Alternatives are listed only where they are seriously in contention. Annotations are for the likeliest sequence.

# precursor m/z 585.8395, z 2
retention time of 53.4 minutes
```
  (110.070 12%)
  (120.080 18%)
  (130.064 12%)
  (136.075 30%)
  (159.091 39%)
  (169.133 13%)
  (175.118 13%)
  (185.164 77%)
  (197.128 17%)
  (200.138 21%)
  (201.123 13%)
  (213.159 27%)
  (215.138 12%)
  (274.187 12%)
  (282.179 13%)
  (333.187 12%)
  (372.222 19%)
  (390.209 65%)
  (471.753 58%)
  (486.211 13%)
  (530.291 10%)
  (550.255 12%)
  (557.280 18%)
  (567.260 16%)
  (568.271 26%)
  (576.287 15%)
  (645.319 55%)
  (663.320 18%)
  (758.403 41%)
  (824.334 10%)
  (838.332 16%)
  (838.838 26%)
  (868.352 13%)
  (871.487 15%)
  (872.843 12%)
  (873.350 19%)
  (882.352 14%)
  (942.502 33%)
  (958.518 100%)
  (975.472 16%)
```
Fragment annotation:
* 185.164 = a2
* 213.159 = b2
* 282.179 = b3-H2O
* 372.222 = y3
* 530.291 = y5
* 645.319 = y6
* 758.403 = y7
* 871.487 = y8
* 958.518 = y9
Likeliest peptide: VISLLDGTPQK
Conf.: confident
Could also be: none
Precursor error: -1.0 ppm
Backbone bonds with an ion: 6 of 10
Residues the ladder does not order: V1-I2, G7-T8, P9-K11

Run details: The study's record names Yarrowia lipolytica and Rhodotorula toruloides. The proteins were cleaved with trypsin. MS2 fragmentation method: HCD.